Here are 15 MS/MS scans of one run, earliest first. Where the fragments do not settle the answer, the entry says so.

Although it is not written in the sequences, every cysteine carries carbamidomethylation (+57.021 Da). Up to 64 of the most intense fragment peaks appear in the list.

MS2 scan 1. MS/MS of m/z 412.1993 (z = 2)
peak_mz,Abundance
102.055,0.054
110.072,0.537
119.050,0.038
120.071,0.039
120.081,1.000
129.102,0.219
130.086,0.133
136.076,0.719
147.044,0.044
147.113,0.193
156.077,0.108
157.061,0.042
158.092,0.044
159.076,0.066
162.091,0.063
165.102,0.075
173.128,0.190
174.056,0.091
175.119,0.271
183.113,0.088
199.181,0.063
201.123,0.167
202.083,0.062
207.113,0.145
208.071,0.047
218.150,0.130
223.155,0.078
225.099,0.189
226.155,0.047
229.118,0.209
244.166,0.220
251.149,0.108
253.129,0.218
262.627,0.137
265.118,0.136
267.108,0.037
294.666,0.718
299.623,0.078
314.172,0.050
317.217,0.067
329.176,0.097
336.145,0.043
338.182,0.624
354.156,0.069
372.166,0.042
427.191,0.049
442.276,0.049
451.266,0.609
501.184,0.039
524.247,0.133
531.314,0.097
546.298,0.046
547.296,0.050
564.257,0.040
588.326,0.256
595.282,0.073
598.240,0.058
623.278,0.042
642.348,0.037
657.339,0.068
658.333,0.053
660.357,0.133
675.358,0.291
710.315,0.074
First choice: LDAPSSPH, very likely
Cleavages seen: 6 of 7; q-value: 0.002; Precursor neutral mass: 822.384 Da
Labelled peaks: imm H at 110.072; y2+ at 253.129; b2+ at 229.118; a2+ at 201.123; y5++ at 262.627; y5+ at 524.247; y1+ at 156.077; y7+ at 710.315; y6+ at 595.282; y4+ at 427.191

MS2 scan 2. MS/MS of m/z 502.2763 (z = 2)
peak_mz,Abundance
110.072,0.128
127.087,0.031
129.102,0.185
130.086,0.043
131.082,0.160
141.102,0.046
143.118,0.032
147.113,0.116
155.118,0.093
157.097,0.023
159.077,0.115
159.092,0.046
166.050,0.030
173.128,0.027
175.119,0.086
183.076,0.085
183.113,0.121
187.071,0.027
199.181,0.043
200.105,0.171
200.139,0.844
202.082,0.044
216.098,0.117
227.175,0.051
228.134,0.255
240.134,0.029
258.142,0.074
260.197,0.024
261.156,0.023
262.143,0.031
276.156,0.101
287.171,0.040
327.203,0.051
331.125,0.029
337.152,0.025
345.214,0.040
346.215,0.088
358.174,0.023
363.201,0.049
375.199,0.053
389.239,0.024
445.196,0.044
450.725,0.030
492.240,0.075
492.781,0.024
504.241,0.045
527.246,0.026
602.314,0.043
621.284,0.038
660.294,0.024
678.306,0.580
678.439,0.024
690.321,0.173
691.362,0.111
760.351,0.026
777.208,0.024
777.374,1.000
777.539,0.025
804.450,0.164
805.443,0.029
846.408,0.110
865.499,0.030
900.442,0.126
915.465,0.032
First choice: AQISNETIK, likely
Precursor neutral mass: 1002.538 Da
Labelled peaks: y1-H2O+ at 129.102; b2+ at 200.105; y7+ at 804.450; y1+ at 147.113; y6+ at 691.362; b2-NH3+ at 183.076; y1-NH3+ at 130.086; y2+ at 260.197

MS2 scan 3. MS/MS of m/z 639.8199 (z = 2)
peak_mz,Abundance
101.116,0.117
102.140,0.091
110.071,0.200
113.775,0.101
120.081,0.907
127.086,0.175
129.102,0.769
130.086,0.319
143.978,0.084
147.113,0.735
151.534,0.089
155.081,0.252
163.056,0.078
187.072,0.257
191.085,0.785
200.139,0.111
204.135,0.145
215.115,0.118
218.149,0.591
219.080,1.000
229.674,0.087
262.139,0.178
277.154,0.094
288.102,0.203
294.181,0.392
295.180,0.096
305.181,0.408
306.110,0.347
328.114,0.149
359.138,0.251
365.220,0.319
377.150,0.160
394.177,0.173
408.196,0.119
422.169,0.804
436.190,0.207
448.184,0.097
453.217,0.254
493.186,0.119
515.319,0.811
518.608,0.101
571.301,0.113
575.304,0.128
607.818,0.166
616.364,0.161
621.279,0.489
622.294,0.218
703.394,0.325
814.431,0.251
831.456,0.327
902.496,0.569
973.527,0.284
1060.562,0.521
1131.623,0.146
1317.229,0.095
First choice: M(ox)ASAAQSTPITGK, near certain
Cleavages seen: 10 of 12; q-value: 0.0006; Precursor neutral mass: 1277.625 Da
Labelled peaks: b2+ at 219.080; y5+ at 515.319; a2+ at 191.085; y1-H2O+ at 129.102; y1+ at 147.113; y9+ at 902.496; y11+ at 1060.562; y3+ at 305.181; b3+ at 306.110; y8+ at 831.456; y7+ at 703.394; y1-NH3+ at 130.086; y10+ at 973.527; b2-CH4SO+ at 155.081; b4-H2O+ at 359.138; y8-NH3+ at 814.431; b3-H2O+ at 288.102; p-CH4SO++ at 607.818; y6+ at 616.364; b4+ at 377.150; y2+ at 204.135; b5+ at 448.184

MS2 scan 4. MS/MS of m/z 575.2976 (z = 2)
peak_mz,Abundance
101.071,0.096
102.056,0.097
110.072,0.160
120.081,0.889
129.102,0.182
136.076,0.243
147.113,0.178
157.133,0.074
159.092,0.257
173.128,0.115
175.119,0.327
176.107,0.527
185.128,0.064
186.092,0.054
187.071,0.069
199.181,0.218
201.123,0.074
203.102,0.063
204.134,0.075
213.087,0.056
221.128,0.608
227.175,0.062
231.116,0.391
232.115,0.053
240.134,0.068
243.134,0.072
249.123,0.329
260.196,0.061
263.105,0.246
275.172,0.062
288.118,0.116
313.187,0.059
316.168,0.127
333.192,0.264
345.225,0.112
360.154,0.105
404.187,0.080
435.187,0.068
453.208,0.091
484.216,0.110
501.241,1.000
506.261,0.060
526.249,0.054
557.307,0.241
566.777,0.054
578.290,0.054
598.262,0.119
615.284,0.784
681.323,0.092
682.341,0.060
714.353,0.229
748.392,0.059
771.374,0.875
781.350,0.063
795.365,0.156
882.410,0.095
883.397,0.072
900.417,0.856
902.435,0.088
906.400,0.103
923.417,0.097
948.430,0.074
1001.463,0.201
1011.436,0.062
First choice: ILQNYDQAGK, very likely
Cleavages seen: 6 of 9; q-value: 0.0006; Precursor neutral mass: 1148.581 Da
Labelled peaks: imm Y at 136.076; a2+ at 199.181; y1-H2O+ at 129.102; y1+ at 147.113; y7+ at 795.365; y8-NH3+ at 906.400; y8+ at 923.417; imm Q at 101.071; y6+ at 681.323; y8-H2O++ at 453.208; y2+ at 204.134; y3+ at 275.172; b2+ at 227.175

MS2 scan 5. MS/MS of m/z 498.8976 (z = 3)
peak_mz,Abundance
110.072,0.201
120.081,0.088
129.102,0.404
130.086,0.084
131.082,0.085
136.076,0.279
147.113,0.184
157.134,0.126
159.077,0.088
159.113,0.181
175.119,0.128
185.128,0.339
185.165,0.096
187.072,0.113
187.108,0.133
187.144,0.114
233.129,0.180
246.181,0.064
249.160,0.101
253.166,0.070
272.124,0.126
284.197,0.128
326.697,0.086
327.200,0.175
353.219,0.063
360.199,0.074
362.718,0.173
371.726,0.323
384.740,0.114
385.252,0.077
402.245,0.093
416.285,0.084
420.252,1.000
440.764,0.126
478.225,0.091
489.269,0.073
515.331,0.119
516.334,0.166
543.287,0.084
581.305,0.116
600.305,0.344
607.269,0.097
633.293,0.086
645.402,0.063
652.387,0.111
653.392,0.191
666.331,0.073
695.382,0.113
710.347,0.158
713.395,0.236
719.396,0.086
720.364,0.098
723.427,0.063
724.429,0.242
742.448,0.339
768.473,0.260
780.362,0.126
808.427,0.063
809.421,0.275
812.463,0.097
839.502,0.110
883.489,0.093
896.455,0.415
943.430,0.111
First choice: PYPGHYFTGDGAGR, likely
Precursor neutral mass: 1493.671 Da
Labelled peaks: imm Y at 136.076; imm H at 110.072; a2+ at 233.129; y1+ at 175.119; y8+ at 780.362; y9+ at 943.430; imm F at 120.081; y7+ at 633.293; y4+ at 360.199

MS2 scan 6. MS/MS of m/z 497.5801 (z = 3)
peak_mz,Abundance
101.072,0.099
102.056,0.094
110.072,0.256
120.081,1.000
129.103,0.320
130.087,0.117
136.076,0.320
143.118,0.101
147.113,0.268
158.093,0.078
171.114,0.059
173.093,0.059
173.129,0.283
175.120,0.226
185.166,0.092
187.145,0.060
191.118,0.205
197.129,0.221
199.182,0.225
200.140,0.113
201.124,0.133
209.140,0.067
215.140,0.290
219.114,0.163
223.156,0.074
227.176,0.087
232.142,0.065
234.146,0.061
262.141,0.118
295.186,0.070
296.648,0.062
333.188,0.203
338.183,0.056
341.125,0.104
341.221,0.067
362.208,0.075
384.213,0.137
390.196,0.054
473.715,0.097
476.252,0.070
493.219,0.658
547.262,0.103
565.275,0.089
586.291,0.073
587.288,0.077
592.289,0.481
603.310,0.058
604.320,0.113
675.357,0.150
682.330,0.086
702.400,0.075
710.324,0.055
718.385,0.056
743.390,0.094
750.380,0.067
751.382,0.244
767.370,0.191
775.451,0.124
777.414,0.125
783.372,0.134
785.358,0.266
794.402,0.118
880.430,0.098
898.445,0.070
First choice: EIGHGAYGIVCSAR selected as M+1, near certain
Cleavages seen: 7 of 13; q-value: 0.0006; Precursor neutral mass: 1489.718 Da (M+1 peak)
Labelled peaks: y4+ at 493.219; y5+ at 592.289; imm Y at 136.076; a2+ at 215.140; b8+ at 785.358; imm H at 110.072; y1+ at 175.120; y3+ at 333.188; b4++ at 219.114; b6-H2O+ at 547.262; b9-H2O+ at 880.430; a1+ at 102.056; b6+ at 565.275; y1-NH3+ at 158.093; b9+ at 898.445; y5++ at 296.648; b7-H2O+ at 710.324

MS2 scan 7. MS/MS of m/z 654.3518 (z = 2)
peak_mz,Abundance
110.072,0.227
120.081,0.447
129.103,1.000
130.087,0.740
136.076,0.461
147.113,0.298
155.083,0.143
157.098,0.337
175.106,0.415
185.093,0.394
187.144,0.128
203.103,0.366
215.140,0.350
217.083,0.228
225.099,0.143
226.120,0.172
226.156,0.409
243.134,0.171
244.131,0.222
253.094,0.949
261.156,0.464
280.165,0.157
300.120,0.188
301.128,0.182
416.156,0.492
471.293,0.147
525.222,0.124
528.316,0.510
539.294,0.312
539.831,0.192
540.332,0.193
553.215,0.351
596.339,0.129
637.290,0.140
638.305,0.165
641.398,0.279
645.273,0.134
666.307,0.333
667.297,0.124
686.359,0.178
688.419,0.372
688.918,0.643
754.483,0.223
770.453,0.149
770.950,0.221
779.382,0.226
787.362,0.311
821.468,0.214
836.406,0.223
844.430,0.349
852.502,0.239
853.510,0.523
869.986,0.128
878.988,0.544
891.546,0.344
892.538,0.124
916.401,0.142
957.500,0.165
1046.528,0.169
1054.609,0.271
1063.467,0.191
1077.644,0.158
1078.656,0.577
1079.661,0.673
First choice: DHYHLIGPLNK selected as M+1, near certain
Cleavages seen: 9 of 10; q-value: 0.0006; Precursor neutral mass: 1306.689 Da (M+1 peak)
Labelled peaks: y1-H2O+ at 129.103; b2+ at 253.094; y1-NH3+ at 130.087; y5+ at 528.316; b3+ at 416.156; y2+ at 261.156; imm Y at 136.076; b4+ at 553.215; y8+ at 891.546; b5+ at 666.307; y1+ at 147.113; y6+ at 641.398; y9+ at 1054.609; imm H at 110.072; b6+ at 779.382; y7+ at 754.483; b7+ at 836.406; y2-NH3+ at 244.131; a5+ at 638.305; y4+ at 471.293; a2+ at 225.099; y10++ at 596.339; a4+ at 525.222

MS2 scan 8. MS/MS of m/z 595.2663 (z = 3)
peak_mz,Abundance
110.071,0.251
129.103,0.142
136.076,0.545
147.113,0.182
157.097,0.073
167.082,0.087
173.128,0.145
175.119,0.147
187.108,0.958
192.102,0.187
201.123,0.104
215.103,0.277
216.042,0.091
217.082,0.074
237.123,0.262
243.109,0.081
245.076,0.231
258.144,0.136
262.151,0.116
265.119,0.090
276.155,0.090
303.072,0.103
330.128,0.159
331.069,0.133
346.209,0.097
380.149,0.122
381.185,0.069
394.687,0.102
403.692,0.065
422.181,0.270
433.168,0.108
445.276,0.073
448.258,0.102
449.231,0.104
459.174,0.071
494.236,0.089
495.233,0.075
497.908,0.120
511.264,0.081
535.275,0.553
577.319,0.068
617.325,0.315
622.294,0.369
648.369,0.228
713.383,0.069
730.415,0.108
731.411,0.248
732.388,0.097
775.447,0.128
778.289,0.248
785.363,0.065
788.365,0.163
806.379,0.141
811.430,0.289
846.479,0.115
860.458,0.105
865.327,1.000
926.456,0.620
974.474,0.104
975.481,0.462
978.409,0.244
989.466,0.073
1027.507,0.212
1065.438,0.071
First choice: LEHNQPSISY(ph)ICSR, near certain
Cleavages seen: 9 of 13; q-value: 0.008; Precursor neutral mass: 1782.777 Da
Labelled peaks: y6+ at 865.327; imm Y at 136.076; b5+ at 622.294; y3+ at 422.181; imm H at 110.071; y5+ at 778.289; y7+ at 978.409; b7-H2O+ at 788.365; y1+ at 175.119; b7+ at 806.379; y2+ at 262.151; y6++ at 433.168; b7-H2O++ at 394.687; imm Y(ph) at 216.042; b4+ at 494.236; b9-NH3++ at 495.233; b9-NH3+ at 989.466; y8+ at 1065.438; b7++ at 403.692

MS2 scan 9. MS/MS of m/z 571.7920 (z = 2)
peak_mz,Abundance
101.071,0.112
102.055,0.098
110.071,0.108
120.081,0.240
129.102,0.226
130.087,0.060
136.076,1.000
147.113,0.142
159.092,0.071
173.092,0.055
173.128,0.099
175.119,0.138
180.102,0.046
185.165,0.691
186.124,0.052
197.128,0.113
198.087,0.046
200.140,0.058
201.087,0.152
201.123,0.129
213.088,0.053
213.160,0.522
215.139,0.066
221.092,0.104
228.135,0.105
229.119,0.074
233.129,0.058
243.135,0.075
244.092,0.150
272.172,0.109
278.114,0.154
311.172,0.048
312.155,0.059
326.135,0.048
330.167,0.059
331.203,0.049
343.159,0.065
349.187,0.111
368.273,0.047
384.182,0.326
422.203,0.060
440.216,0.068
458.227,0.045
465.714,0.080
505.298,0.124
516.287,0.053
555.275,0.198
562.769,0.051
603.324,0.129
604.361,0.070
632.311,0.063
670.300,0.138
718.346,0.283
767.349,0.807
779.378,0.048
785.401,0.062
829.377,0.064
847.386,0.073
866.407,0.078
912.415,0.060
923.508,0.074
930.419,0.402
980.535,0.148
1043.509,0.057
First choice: VLYPDSSSFK, near certain
Cleavages seen: 6 of 9; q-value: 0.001; Precursor neutral mass: 1141.569 Da
Labelled peaks: imm Y at 136.076; y7+ at 767.349; a2+ at 185.165; b2+ at 213.160; y8+ at 930.419; y7++ at 384.182; imm F at 120.081; y1-H2O+ at 129.102; y5+ at 555.275; y1+ at 147.113; y6+ at 670.300; y8++ at 465.714; y1-NH3+ at 130.087; y8-H2O+ at 912.415; y9+ at 1043.509; int(PD) at 213.088

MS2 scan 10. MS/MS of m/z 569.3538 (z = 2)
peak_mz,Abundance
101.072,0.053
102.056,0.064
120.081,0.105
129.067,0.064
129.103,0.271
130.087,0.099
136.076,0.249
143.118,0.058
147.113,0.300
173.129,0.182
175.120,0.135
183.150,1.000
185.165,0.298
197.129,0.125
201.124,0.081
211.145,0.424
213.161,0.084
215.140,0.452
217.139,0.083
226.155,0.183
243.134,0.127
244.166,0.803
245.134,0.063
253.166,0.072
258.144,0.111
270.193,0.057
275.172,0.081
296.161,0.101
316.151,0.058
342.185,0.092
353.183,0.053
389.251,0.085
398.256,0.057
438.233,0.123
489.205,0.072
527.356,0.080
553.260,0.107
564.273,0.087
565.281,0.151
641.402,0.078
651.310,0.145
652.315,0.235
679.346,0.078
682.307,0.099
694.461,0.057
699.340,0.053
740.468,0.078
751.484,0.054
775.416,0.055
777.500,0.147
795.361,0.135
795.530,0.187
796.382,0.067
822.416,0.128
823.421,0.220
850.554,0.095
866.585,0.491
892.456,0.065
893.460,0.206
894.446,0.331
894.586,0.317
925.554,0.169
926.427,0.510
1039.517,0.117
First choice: IVNAVNPVAIK, very likely
Cleavages seen: 5 of 10; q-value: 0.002; Precursor neutral mass: 1136.693 Da
Labelled peaks: y1+ at 147.113; a2+ at 185.165; y1-H2O+ at 129.103; y9+ at 925.554; y1-NH3+ at 130.087; b2+ at 213.161; y5+ at 527.356; y6+ at 641.402; y7+ at 740.468

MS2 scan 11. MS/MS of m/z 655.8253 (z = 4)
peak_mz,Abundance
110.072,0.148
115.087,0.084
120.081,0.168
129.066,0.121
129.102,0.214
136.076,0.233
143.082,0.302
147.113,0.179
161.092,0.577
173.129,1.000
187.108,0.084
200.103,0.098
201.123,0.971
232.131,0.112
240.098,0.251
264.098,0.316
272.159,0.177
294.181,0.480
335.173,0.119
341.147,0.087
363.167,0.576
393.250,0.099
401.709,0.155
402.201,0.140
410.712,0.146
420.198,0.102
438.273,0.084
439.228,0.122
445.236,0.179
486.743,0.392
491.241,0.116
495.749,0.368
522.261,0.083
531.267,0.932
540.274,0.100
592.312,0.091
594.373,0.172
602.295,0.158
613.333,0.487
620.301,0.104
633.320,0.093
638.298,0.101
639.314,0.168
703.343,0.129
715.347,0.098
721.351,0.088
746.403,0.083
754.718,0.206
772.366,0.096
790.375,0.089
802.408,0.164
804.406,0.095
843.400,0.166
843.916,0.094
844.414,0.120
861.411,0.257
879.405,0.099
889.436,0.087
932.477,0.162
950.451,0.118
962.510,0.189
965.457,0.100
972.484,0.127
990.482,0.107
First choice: EQTPVEHLSAVDSASHSVLSTPSNK, very likely
Cleavages seen: 7 of 24; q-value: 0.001; Precursor neutral mass: 2619.272 Da
Labelled peaks: b2-H2O+ at 240.098; y1-H2O+ at 129.102; y22+++ at 754.718; y4+ at 445.236; y1+ at 147.113; imm H at 110.072; y17++ 13C at 844.414; b17-H2O++ at 879.405; y14++ at 715.347; y17++ at 843.916; y6+ at 633.320; b3-H2O+ at 341.147; y7+ at 746.403

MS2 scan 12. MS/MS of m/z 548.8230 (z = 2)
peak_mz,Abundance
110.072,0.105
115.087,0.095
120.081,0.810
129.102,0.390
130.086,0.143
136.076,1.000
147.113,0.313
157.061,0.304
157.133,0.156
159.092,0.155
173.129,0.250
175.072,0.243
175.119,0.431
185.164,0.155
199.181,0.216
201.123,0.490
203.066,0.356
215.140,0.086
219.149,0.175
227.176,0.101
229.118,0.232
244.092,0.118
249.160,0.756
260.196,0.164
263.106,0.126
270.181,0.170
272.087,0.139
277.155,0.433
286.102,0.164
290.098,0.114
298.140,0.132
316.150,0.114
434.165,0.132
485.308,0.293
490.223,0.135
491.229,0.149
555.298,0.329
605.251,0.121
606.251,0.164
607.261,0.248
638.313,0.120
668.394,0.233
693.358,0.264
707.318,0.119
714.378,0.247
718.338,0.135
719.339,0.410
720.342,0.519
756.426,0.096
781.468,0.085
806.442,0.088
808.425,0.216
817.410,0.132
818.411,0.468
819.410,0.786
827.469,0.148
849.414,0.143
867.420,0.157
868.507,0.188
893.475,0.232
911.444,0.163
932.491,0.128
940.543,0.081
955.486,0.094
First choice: GVLLNDPQLK, very likely
Cleavages seen: 6 of 9; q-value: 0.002; Precursor neutral mass: 1095.631 Da
Labelled peaks: a2+ at 129.102; y1+ at 147.113; y4+ at 485.308; y6+ at 714.378; b3+ at 270.181; y2+ at 260.196; y7+ at 827.469; y1-NH3+ at 130.086; y8+ at 940.543

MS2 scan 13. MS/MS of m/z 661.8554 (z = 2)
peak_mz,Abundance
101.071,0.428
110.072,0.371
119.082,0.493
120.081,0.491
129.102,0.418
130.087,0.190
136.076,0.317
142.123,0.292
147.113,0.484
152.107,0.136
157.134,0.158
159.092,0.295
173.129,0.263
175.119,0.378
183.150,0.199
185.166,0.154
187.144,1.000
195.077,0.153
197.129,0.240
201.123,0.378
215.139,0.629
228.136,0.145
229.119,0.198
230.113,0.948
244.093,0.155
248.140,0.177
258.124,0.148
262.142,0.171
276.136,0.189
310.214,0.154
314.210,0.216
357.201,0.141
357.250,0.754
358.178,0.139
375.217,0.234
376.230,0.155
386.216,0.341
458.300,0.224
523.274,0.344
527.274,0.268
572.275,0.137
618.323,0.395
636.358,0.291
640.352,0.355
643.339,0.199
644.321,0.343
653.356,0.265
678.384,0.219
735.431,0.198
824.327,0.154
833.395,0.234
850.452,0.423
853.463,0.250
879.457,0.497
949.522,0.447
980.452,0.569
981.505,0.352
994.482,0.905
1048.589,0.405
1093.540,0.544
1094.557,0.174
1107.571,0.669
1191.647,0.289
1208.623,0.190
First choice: LTIDSNGYTPLK selected as M+1, near certain
Cleavages seen: 8 of 11; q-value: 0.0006; Precursor neutral mass: 1321.696 Da (M+1 peak)
Labelled peaks: a2+ at 187.144; y9+ at 994.482; y3+ at 357.250; y10+ at 1107.571; b2+ at 215.139; y8+ at 879.457; y1+ at 147.113; y1-H2O+ at 129.102; b6+ at 644.321; imm Y at 136.076; b2-H2O+ at 197.129; y4+ at 458.300; y6+ at 678.384; y1-NH3+ at 130.087; y11+ at 1208.623; b3-H2O+ at 310.214

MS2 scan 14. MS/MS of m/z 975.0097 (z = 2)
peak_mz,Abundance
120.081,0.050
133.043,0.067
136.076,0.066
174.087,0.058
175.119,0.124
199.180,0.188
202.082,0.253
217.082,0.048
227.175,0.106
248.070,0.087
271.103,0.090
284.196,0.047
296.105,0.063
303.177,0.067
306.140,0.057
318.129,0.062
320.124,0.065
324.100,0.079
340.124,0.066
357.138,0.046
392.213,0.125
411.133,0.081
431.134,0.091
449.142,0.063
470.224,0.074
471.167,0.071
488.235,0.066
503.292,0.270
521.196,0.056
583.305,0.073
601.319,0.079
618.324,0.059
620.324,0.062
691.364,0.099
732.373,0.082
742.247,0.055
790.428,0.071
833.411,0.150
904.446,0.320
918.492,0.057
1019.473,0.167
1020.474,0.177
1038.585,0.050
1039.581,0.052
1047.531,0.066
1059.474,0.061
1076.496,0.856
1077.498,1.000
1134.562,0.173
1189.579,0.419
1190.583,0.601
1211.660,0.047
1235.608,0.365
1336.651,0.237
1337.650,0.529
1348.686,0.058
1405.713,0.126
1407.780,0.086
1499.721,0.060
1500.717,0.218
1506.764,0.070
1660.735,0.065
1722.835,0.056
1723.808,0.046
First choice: IISETGITSEQVADISSAK, near certain
Cleavages seen: 12 of 18; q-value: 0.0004; Precursor neutral mass: 1948.005 Da
Labelled peaks: y12+ at 1235.608; a2+ at 199.180; y11+ at 1134.562; y14+ at 1405.713; y4+ at 392.213; b2+ at 227.175; y7+ at 691.364; b6+ at 601.319; b6-H2O+ at 583.305; y8+ at 790.428; y15+ at 1506.764; y10+ at 1047.531; y6+ at 620.324; y13+ at 1348.686; y9+ at 918.492; y17+ at 1722.835

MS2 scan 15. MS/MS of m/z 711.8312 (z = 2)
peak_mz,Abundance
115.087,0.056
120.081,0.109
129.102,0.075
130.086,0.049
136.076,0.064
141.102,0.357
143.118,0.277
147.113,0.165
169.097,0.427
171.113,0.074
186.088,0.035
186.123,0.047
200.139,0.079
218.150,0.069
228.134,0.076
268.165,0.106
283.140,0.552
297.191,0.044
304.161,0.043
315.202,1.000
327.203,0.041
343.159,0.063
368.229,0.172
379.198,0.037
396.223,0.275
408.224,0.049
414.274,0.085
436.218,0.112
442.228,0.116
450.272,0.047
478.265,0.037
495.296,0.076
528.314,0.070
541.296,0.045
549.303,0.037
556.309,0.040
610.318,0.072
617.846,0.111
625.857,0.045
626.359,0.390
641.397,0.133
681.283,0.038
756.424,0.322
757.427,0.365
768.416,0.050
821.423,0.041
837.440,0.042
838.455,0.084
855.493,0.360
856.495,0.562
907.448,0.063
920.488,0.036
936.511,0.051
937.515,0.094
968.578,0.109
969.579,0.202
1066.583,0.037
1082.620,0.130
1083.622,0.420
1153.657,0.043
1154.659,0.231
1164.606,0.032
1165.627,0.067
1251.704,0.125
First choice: TYCDASGLSRHR, long shot; or ANDDVLLDFDER selected as M+1, long shot
Another sequence also explains some of the peaks.
Precursor neutral mass: 1421.648 Da
Labelled peaks, taking the likeliest candidate: imm Y at 136.076; y3-H2O+ at 450.272

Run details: Enzyme used for proteolysis: trypsin. Fragmentation: HCD.